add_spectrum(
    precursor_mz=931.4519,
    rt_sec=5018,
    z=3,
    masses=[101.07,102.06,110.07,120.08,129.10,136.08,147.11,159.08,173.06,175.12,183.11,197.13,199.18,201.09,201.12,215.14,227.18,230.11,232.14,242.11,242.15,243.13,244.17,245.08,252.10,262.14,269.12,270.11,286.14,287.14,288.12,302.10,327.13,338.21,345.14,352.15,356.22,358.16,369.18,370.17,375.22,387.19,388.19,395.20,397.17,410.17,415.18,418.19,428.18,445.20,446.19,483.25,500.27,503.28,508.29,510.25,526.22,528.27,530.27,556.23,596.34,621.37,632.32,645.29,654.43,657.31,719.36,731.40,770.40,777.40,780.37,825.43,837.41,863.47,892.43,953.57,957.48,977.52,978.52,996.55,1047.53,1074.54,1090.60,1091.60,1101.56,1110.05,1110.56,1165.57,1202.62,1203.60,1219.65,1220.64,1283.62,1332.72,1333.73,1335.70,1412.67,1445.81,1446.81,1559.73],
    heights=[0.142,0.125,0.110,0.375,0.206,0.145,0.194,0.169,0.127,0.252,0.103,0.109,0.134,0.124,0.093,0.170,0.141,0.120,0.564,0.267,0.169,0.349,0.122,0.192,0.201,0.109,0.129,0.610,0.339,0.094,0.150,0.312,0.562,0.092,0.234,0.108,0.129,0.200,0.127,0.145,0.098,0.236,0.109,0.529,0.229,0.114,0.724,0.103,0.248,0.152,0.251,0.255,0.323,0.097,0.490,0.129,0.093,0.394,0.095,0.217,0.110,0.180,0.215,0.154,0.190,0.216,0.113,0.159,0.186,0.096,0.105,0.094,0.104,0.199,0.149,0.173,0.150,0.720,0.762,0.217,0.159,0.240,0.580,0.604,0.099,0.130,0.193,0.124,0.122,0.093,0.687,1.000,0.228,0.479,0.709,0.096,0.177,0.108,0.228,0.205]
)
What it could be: {"[+27.9949]-GTTGTQASFLQLFEGDDHKVEQLDK": "good"}
Theoretical neutral mass: 2791.3301 Da | Share of listed intensity explained: 30% | Observed mass: 2791.334 Da | Order not fixed by the main ion series: G1-T3, S8-F9, L10-L12, G15-D17, H18-K19
Ions assigned:
101.07,Q immonium
102.06,E immonium
110.07,H immonium
120.08,F immonium
129.10,y1-H2O
147.11,y1
159.08,a2
262.14,y2
269.12,internal GTQ-H2O
270.11,b3-H2O
287.14,internal GTQ
288.12,b3
302.10,internal EGD
327.13,b4-H2O
345.14,b4
375.22,y3
418.19,a5
428.18,b5-H2O
446.19,b5
503.28,y4
556.23,b6-H2O
632.32,y5
645.29,b7
731.40,y6
780.37,y13++
892.43,y15-NH3++
957.48,y16++
996.55,y8
1074.54,y18++
1110.05,y19++
1110.56,y19++ iso1
1165.57,y20-NH3++
1283.62,y11
1412.67,y12
1559.73,y13

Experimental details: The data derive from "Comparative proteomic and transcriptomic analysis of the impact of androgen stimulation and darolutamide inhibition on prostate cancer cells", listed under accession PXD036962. Source organism: Homo sapiens. VCaP cells lysed in 5% SDS, trypsin digestion (S-trap), high-pH reverse phase fractionation into 6 fractions, 2 h nanoLC-MS/MS on Q Exactive Plus, label-free quantification with MaxQuant. Experimental condition: strain: VCaP; material: prostate cancer cell line. The sample was digested using trypsin. These are HCD spectra acquired on Q Exactive Plus.